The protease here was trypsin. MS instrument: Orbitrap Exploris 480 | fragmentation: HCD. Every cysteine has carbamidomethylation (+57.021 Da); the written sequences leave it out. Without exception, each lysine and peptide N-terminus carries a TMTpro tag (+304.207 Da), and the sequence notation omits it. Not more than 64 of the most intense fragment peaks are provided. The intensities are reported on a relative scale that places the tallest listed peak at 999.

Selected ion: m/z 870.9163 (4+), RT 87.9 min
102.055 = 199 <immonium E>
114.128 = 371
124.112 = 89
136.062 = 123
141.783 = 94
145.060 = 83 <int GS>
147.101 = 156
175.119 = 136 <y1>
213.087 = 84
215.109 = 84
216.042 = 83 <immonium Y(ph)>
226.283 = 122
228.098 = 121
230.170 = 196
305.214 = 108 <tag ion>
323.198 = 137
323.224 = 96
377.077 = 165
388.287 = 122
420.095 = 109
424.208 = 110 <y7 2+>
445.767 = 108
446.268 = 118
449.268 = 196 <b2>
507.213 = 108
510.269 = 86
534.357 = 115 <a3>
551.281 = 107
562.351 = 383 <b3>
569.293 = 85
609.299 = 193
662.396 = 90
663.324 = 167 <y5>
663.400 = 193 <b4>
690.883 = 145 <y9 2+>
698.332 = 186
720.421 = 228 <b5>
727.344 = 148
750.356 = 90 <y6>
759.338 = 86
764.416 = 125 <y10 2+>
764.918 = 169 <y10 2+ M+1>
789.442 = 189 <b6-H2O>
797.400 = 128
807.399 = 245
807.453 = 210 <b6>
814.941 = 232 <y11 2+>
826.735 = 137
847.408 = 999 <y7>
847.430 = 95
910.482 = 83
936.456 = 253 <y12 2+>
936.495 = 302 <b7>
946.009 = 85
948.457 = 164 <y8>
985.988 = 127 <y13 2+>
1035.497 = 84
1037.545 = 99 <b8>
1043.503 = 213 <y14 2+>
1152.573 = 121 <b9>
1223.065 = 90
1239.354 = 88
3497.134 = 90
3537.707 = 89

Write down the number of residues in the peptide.
It has 25 residues.

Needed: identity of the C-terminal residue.
That is arginine (R).

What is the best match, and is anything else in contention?
GSLTGSETDNEDVY(+79.97)TFKTPSNTLCR
Confidence: 99%

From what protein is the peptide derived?
GRB2-associated-binding protein 2 (GAB2, Q9UQC2), residues 280 to 304.

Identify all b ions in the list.
b2, b3, b4, b5, b6, b7, b8 and b9.

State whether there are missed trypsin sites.
missed=1; after K17.